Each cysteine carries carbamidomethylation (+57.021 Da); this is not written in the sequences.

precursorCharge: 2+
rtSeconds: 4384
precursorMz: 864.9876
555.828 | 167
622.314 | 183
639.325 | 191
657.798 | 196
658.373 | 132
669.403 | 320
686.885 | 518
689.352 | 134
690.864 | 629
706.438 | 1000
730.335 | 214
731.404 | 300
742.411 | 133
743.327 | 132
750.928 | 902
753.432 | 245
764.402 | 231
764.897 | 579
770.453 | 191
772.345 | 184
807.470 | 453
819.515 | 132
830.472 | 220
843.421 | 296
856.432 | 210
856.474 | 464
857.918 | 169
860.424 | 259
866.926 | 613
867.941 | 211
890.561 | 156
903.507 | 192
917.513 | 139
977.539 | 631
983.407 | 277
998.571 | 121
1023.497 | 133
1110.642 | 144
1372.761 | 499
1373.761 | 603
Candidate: DIKPANIFVSAEGIVR 90%
Precursor error: +2.1 ppm
Neutral mass: 1727.961 Da
Order taken from the database: P4-I7, S10-R16
Annotation:
750.928  y14++
977.539  y9
1373.761  y13 isotope
686.885  y13++
1372.761  y13
856.474  precursor-NH3++
807.470  y15++
731.404  y7
830.472  y8
622.314  b6-NH3
742.411  y14-NH3++
998.571  b9

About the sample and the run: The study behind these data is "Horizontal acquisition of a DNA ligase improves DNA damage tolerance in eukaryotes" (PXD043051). Material from Adineta vaga was analysed. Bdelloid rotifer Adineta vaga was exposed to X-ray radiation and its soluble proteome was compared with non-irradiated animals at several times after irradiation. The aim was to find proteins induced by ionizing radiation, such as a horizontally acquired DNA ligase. Recorded for this sample: material: whole animal soluble protein extract. The enzyme used for digestion was trypsin. The experiment used timsTOF Pro as its mass spectrometer.